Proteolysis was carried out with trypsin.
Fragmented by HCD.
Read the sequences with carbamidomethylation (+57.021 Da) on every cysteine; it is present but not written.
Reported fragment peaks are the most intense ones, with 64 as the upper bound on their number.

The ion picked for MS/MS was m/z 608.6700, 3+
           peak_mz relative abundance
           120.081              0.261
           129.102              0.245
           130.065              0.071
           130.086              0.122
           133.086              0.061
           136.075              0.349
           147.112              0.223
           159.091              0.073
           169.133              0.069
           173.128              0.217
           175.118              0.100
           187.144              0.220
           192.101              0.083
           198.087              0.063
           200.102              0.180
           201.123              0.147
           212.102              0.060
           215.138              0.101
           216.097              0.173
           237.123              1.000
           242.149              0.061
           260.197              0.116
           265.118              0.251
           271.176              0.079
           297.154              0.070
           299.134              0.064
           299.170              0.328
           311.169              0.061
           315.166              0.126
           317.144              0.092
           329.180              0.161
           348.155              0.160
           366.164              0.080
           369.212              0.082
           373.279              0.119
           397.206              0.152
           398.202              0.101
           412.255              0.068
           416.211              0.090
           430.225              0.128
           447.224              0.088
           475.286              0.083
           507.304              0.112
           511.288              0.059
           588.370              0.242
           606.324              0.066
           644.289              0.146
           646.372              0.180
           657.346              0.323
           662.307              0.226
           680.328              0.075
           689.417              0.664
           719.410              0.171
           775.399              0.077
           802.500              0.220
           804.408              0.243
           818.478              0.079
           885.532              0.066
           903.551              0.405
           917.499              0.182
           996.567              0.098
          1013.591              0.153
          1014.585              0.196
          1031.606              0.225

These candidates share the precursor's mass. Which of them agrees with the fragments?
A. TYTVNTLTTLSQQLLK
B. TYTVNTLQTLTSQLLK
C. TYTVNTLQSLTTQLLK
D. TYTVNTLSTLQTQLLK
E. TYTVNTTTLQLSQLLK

The answer is B. Counting the matched b and y ions gives 8 for A, 12 for B, 9 for C, 8 for D and 8 for E.

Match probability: 0.90
Fragment ions: 129.102: y(1)-H2O | 130.086: y(1)-NH3 | 136.075: Y immonium | 147.112: y(1) | 173.128: int TV-CO | 187.144: y(3)^2+ | 198.087: int NT-H2O | 201.123: int TV | 215.138: int TL | 216.097: int NT | 237.123: a(2) | 242.149: int LQ | 260.197: y(2) | 265.118: b(2) | 297.154: int TVN-H2O | 299.134: int TSQ-H2O | 311.169: int NTL-H2O | 315.166: int TVN | 317.144: int TSQ | 329.180: int NTL | 348.155: b(3)-H2O | 366.164: b(3) | 373.279: y(3) | 416.211: int TVNT | 430.225: int LTSQ | 447.224: b(4)-H2O | 507.304: y(9)-H2O^2+ | 588.370: y(5) | 662.307: b(6)-H2O | 680.328: b(6) | 689.417: y(6) | 775.399: b(7)-H2O | 802.500: y(7) | 885.532: y(8)-H2O | 903.551: y(8) | 1013.591: y(9)-H2O | 1014.585: y(9)-NH3 | 1031.606: y(9)